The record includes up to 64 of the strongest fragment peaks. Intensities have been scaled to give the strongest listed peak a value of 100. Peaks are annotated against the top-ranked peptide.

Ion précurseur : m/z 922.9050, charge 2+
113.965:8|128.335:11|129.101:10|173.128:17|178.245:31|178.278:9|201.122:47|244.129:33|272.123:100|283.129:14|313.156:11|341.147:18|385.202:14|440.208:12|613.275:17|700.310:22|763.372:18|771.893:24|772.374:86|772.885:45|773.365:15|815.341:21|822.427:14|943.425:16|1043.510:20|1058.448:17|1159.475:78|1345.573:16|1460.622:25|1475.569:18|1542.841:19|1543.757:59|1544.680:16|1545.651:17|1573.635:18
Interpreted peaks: 283.13 y2 +TY | 613.28 y5 +KDS | 700.31 y6 +S | 815.34 y7 +D | 1058.45 y9 +DQ | 1159.48 y10 +T | 1345.57 y12 +SV | 1460.62 y13 +D | 272.12 b3 +DGV | 385.20 b4 +L | 1544.68 b15-H2O | 1545.65 b15-NH3 | 244.13 a3 | 173.13 int(VT-CO) | 201.12 int(VT)
Candidate: DGVLDSVTDQDSKDSTY (confidence 99%)
PTMs: none
Chemical formula: C75H117N19O35
Precursor mass error: -0.3 ppm
Share of listed intensity explained: 50%
Bonds covered: 9 of 16
Neutral mass: 1843.795 Da
Cleavage: one end was not made by the enzyme
Residues the ladder does not order: D1-V3, S6-V7, D9-Q10, K13-S15, T16-Y17

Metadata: Conditions of this sample: organism: Saccharomyces cerevisiae. Proteolytic enzyme: trypsin. The fragmentation method was HCD.